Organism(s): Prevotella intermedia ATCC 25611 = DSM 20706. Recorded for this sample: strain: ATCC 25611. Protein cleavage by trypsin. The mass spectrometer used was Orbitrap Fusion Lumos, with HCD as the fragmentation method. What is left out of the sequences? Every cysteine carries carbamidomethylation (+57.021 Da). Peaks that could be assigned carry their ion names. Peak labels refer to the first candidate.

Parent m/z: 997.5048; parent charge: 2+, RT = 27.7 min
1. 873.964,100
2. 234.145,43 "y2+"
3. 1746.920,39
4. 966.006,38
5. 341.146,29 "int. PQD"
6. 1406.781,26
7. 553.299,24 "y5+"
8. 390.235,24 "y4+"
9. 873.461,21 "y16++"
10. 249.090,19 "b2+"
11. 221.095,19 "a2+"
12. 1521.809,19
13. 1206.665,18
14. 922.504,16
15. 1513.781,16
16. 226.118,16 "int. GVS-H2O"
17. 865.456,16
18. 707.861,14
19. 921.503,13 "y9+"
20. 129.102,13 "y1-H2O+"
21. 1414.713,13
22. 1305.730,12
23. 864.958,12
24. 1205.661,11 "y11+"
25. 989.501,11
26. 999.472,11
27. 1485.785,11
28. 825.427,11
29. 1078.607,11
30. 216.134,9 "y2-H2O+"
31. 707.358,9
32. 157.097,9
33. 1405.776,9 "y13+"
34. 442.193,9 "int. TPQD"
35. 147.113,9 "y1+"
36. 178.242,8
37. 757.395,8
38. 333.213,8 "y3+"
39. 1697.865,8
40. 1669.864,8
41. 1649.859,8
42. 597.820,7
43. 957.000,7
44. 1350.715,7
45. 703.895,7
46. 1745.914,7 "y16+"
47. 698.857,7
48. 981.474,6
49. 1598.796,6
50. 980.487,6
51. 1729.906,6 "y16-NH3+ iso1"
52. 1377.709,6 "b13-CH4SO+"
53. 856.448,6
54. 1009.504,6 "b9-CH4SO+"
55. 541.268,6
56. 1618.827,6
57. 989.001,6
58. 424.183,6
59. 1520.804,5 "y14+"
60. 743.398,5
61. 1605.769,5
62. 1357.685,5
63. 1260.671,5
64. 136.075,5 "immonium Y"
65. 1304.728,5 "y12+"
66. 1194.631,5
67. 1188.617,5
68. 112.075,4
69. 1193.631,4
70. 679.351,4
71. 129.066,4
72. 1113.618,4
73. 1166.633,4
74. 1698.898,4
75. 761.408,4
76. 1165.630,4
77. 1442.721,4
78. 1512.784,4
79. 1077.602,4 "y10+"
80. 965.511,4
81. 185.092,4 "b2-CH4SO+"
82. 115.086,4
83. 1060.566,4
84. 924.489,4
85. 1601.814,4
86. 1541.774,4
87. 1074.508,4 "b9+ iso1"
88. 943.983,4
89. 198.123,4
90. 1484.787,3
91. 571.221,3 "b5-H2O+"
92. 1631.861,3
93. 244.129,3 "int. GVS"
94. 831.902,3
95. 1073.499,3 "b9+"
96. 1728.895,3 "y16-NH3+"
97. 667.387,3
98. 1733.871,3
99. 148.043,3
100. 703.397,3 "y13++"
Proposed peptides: {"M(ox)TPQDTVQRPGTIYGVSK": 0.99}
Modified residues: oxidation on M1
Error: +0.6 ppm
Backbone bonds with an ion: 12 of 17
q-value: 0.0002
Precursor neutral mass: 1992.995 Da